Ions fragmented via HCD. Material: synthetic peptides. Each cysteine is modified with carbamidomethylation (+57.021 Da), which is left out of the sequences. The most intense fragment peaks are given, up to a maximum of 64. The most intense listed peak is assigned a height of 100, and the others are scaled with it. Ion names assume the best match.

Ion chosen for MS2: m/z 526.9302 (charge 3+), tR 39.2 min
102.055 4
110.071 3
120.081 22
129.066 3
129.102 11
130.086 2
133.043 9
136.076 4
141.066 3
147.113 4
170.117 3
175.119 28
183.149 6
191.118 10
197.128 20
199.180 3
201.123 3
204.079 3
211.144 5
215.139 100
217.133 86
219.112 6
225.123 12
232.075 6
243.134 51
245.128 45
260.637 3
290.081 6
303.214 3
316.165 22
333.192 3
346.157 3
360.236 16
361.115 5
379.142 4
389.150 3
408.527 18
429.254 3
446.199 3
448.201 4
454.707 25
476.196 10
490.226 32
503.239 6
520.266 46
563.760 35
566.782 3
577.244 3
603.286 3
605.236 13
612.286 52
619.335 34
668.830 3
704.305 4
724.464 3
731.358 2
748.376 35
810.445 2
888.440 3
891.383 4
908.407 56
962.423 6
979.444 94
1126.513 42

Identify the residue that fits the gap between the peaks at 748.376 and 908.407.
The residue mass of cysteine (C) with carbamidomethylation is 160.031, which matches the gap of 160.031.

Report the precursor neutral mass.
A neutral mass of 1577.769 Da follows from (m/z − 1.00728) × 3.

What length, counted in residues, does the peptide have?
It contains 13 residues.

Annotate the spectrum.
mz,ion
175.12,y1 +R
303.21,y2 +K
360.24,y3 +G
520.27,y4 +C
260.64,y4 2+
619.34,y5 +V
748.38,y6 +E
908.41,y7 +C
454.71,y7 2+
979.44,y8 +A
490.23,y8 2+
1126.51,y9 +F
563.76,y9 2+
612.29,y10 2+ +P
408.53,y10 3+
668.83,y11 2+ +L
243.13,b2 +EL
503.24,y4-NH3
891.38,y7-NH3
446.20,y7-NH3 2+
962.42,y8-NH3
603.29,y10-H2O 2+
225.12,b2-H2O
102.06,a1
215.14,a2
183.15,internal-LP-CO
191.12,internal-FA-CO
204.08,internal-AC-CO
211.14,internal-LP
217.13,internal-PF-CO
219.11,internal-FA
232.08,internal-AC
245.13,internal-PF
290.08,internal-CE
316.17,internal-PFA
346.16,internal-CGK
361.12,internal-ACE
379.14,internal-FAC
389.15,internal-CEV
476.20,internal-PFAC
605.24,internal-PFACE
704.31,internal-PFACEV
120.08,immonium F
133.04,immonium C(cam)

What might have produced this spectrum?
{"ELLPFACEVCGKR": "near certain"}